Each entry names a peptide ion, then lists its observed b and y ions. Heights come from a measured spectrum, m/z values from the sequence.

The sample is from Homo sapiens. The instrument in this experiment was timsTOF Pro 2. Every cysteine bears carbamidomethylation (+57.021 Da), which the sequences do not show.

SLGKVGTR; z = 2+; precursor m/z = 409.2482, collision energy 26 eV
201.123	1	b2
258.145	1	b3
276.167	2	y2
333.188	9	y3
386.240	2	b4
432.257	41	y4
485.308	4	b5
542.330	3	b6
560.352	9	y5
617.373	100	y6
643.377	1	b7
730.457	2	y7

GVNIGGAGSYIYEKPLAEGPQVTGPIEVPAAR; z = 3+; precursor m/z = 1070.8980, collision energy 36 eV
271.140	59	b3
384.224	25	b4
414.246	82	y4
426.751	41	y8++
441.246	43	b5
498.267	17	b6
513.314	80	y5
569.304	62	b7
626.326	19	b8
642.357	45	y6
667.875	39	y13++
696.386	30	y14++
713.358	43	b9
760.907	61	y15++
796.426	23	y16++
845.944	31	b17++
852.494	46	y8
876.421	40	b10
901.494	90	y18++
909.515	64	y9
910.465	34	b18++
938.976	45	b19++
965.541	57	y19++
989.505	52	b11
1010.563	67	y10
1030.063	46	y20++
1051.531	35	b21++
1101.066	34	b22++
1109.631	45	y11
1111.594	45	y21++
1151.589	54	b23++
1152.568	56	b12
1168.136	51	y22++
1180.100	56	b24++
1249.668	50	y23++
1281.611	43	b13
1285.168	55	b26++
1293.184	38	y24++
1321.695	35	y25++
1334.743	19	y13
1357.213	23	y26++
1391.764	54	y14
1399.224	100	b28++
1414.235	35	y28++
1470.777	35	y29++
1520.807	18	y15
1619.843	35	b16

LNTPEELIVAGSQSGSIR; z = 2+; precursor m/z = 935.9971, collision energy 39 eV
228.134	21	b2
329.182	50	b3
375.235	40	y3
519.289	38	y5
555.277	48	b5
647.347	42	y6
684.320	76	b6
734.379	38	y7
791.401	64	y8
797.404	29	b7
862.438	100	y9
910.488	21	b8
961.506	63	y10
1009.556	43	b9
1074.590	42	y11
1080.594	45	b10
1137.615	15	b11
1187.674	46	y12
1224.647	9	b12
1316.717	34	y13
1542.812	32	y15

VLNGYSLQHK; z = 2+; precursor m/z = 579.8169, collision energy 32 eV
213.160	32	b2
284.172	37	y2
327.203	24	b3
384.224	18	b4
412.230	16	y3
525.314	23	y4
547.287	19	b5
612.346	46	y5
634.320	22	b6
747.404	24	b7
775.410	20	y6
832.431	28	y7
875.462	11	b8
946.474	100	y8
1012.521	22	b9
1059.558	4	y9

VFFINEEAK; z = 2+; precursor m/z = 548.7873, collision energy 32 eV
247.144	9	b2
347.193	4	y3
394.213	7	b3
476.235	11	y4
507.297	6	b4
590.278	24	y5
621.340	6	b5
703.362	22	y6
850.430	100	y7
879.425	1	b7
997.499	8	y8